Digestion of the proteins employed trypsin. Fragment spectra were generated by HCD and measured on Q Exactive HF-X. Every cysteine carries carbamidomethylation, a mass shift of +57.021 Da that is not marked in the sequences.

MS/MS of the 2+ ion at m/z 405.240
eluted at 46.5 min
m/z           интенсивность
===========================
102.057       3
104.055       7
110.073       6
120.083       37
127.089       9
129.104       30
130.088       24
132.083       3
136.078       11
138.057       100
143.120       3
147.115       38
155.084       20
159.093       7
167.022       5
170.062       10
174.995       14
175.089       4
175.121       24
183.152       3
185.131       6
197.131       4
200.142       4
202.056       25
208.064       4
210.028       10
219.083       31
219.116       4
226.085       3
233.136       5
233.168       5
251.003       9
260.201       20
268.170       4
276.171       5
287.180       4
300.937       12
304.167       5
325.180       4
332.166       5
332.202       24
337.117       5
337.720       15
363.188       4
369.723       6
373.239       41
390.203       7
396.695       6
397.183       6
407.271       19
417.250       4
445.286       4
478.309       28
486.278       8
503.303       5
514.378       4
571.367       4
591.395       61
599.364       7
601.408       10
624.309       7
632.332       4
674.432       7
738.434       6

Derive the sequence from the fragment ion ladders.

For precursor m/z 405.240 and charge 2+: neutral mass 808.465 Da.

We read the y series from the C-terminus, starting from water plus a proton (19.018):
y1 147.115: +128.097 = K
y2 260.201: +113.086 = L/I
y3 407.271: +147.070 = F
y4 478.309: +71.038 = A
y5 591.395: +113.086 = L/I
y6 738.434: +147.039 = M(+15.99)
Beyond the last y ion, up to the whole peptide (MH+): 71.04 = A

From the N-terminus, the b series, with one proton (1.007) as its origin:
b2 219.083: +218.076 = a gap that may be A + M(+15.99), or M + S (this step gives no order)
b3 332.166: +113.083 = L/I

Match = AM(ox)LAFLK, mass (calc.) = 808.452 Da. Caveat: nothing in these steps tells L from I.

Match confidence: very high
Ions assigned: y1 147.115; y2 260.201; y3 407.271; y4 478.309; y5 591.395; y6 738.434; y6 2+ 369.723; b2 219.083; b3 332.166; y1-H2O 129.104; y1-NH3 130.088; y6-CH4SO 674.432; y6-CH4SO 2+ 337.720; b2-CH4SO 155.084; b3-CH4SO 268.170; b5-CH4SO 486.278; b6-CH4SO 599.364; p-CH4SO 2+ 373.239; int LAF 332.202; int LAFL 445.286; immonium M 104.055; immonium F 120.083